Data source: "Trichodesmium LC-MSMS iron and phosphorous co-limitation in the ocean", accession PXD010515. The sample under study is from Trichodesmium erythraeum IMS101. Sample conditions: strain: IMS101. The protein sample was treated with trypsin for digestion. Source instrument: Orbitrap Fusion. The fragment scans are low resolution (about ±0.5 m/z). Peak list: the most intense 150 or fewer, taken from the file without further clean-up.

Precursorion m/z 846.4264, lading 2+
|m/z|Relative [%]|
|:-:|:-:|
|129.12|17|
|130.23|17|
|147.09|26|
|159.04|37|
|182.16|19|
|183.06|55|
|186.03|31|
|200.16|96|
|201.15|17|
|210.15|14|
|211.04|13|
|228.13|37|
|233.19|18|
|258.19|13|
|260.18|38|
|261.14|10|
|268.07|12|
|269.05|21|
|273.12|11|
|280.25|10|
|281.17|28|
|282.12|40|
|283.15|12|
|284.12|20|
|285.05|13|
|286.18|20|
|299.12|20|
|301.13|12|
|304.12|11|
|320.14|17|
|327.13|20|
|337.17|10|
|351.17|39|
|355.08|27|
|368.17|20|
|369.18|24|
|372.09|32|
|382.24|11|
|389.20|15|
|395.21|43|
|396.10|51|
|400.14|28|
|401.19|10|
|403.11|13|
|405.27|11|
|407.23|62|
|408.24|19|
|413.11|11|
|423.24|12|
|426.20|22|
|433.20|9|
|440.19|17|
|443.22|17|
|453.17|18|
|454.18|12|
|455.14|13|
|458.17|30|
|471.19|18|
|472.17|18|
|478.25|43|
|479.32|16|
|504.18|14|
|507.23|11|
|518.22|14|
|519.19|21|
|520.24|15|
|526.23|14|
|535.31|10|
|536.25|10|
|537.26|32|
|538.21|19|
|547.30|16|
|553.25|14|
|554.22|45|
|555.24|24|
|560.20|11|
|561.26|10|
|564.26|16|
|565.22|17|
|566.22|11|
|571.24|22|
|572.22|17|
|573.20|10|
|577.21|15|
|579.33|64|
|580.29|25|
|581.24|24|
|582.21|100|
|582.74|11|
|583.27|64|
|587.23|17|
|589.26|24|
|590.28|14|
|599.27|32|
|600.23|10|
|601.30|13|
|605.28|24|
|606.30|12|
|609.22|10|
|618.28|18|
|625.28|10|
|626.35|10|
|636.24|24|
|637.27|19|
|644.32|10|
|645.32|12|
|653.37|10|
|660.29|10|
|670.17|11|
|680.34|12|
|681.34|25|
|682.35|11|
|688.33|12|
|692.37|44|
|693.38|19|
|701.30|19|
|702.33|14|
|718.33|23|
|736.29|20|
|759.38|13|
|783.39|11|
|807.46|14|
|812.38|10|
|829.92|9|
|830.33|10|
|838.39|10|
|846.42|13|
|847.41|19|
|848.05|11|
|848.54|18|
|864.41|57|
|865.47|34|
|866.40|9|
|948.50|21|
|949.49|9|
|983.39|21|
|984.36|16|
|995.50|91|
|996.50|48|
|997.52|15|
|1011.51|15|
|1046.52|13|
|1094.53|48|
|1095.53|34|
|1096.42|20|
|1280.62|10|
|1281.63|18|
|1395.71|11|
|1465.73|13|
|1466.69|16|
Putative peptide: (-17.03)-QVANWVM(+15.99)GDITAFLK
Est. probability: 99%
Lower-ranked matches: none found
Modifications: cyclisation to pyroglutamate on the N-terminus and oxidation on M7
Calculated mass: 1690.8389 Da
Bond coverage: 13 of 14
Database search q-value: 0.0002
Source protein: Aspartyl/glutamyl-tRNA(Asn/Gln) amidotransferase subunit B (gatB, Q10XY9)
Precursor neutral mass: 1690.838 Da
Order taken from the database: Q1-V2
Assigned peaks: 582.21 is b5 | 579.33 is y5 | 407.23 is y3 | 864.41 is y8 | 183.06 is a2 | 396.10 is b4 | 554.22 is a5 | 692.37 is y6 | 478.25 is y4 | 282.12 is b3 | 260.18 is y2 | 159.04 is immonium W | 865.47 is y8 M+1 | 147.09 is y1 | 681.34 is b6 | 580.29 is y5 M+1 | 368.17 is a4 | 408.24 is y3 M+1 | 693.38 is y6 M+1 | 565.22 is b5-NH3 | 564.26 is b5-H2O | 479.32 is y4 M+1 | 1011.51 is y9 | 389.20 is y3-H2O | 807.46 is y7 | 211.04 is b2 | 682.35 is b6 M+1